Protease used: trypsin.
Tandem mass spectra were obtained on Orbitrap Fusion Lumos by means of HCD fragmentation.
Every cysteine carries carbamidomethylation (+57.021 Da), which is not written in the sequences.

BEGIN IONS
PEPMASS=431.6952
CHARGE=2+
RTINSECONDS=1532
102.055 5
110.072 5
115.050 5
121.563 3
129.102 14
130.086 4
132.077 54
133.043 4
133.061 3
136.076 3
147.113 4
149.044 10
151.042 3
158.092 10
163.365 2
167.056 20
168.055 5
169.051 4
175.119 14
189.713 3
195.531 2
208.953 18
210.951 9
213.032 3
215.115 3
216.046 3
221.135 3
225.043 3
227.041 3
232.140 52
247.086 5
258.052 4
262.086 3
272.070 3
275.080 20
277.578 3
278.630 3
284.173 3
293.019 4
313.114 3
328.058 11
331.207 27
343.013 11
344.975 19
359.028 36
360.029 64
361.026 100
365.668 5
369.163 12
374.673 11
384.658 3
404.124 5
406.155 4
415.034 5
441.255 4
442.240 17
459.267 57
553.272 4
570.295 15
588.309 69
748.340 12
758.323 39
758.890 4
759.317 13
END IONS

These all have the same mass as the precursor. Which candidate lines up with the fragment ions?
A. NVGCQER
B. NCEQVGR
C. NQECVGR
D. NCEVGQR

The peptide is NCEQVGR (B). How many b and y ions match? 3 for A, 9 for B, 5 for C and 7 for D.

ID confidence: almost certain, 99%
Fragment assignments: y1 at 175.12, y2 at 232.14, y3 at 331.21, y4 at 459.27, y5 at 588.31, y6 at 748.34, y6^2+ at 374.67, b2 at 275.08, b3 at 404.12, y1-NH3 at 158.09, y2-NH3 at 215.12, y4-H2O at 441.26, y4-NH3 at 442.24, y5-H2O at 570.30, y6-H2O^2+ at 365.67, b2-NH3 at 258.05, a2 at 247.09, imm. E at 102.06, imm. C(cam) at 133.04